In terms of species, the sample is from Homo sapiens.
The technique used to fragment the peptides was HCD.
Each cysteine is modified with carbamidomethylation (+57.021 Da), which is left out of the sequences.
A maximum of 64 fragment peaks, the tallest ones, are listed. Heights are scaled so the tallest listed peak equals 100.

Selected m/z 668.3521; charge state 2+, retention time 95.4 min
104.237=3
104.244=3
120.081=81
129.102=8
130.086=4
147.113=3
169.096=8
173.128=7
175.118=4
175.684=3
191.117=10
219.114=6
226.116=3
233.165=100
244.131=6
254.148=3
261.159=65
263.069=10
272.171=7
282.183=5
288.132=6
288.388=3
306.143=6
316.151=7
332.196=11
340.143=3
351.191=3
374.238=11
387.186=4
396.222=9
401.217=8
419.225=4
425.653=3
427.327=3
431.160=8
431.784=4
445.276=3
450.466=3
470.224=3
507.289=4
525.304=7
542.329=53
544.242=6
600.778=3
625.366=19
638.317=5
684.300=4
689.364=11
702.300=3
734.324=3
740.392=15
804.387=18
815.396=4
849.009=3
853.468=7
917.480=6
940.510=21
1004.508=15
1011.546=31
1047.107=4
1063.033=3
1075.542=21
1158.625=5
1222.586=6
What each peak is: y1 147.113; y3 374.238; y4 445.276; y5 542.329; y6 689.364; y7 804.387; y8 917.480; y9 1004.508; b2 261.159; b3 332.196; b4 419.225; b10 1075.542; y1-H2O 129.102; y1-NH3 130.086; y2-NH3 244.131; y5-NH3 525.304; y6-CH4SO 625.366; y7-CH4SO 740.392; y9-CH4SO 940.510; y10-CH4SO 1011.546; b4-H2O 401.217; a2 233.165; int(PA) 169.096; int(FA-CO) 191.117; int(FA) 219.114; int(DM[Oxidation]) 263.069; int(PAI) 282.183; int(FAS-H2O) 288.132; int(FAS) 306.143; int(SID) 316.151; int(ASID) 387.186; int(PAIN) 396.222; int(DM[Oxidation]PA) 431.160; Imm-F 120.081
Peptide candidates:
#1 IFASIDM[Oxidation]PAINK: near certain, 99%
Elemental formula: C60H98N14O18S | Precursor error: -0.6 ppm | Bond coverage: 10 of 11 | Source protein: Bile salt-activated lipase (CEL, P19835)